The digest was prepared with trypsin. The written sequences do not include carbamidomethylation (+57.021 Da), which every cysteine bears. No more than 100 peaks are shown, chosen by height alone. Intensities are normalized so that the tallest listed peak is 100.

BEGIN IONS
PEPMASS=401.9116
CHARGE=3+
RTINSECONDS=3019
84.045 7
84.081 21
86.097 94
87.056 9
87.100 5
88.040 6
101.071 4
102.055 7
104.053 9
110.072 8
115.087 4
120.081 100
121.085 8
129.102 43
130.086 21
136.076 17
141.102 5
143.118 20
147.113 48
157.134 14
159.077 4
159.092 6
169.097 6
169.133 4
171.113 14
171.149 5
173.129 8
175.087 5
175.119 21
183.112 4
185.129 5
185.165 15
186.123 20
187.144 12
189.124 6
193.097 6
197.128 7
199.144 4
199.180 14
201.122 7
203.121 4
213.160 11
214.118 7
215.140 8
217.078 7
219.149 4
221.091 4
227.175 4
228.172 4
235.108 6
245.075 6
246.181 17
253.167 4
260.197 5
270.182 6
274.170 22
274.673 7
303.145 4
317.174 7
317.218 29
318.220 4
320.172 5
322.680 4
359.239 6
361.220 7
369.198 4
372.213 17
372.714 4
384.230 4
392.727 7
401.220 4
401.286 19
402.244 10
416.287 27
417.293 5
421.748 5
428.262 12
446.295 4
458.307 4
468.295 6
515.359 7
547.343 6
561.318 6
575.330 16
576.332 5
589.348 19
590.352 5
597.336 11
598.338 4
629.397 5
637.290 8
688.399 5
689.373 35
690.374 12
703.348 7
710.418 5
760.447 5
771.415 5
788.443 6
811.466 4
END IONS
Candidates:
1) LRGTFNVVAVK [low, 50%]
2) IRGTFNVVAVK [low, 50%]
The sequence fits with Ile and with Leu.
Peak assignments (top candidate): 84.081: immonium K-NH3, 86.097: immonium L/I, 87.056: immonium N, 87.100: immonium L/I M+1, 120.081: immonium F, 121.085: immonium F M+1, 129.102: y1-H2O, 130.086: y1-NH3, 147.113: y1, 228.172: y2-H2O, 246.181: y2, 253.167: b2-NH3, 270.182: int(VVA), 317.218: y3, 318.220: y3 M+1, 416.287: y4, 417.293: y4 M+1, 428.262: b4, 515.359: y5, 575.330: b5, 576.332: b5 M+1, 629.397: y6, 689.373: b6, 690.374: b6 M+1, 760.447: a7, 771.415: b7-NH3, 788.443: b7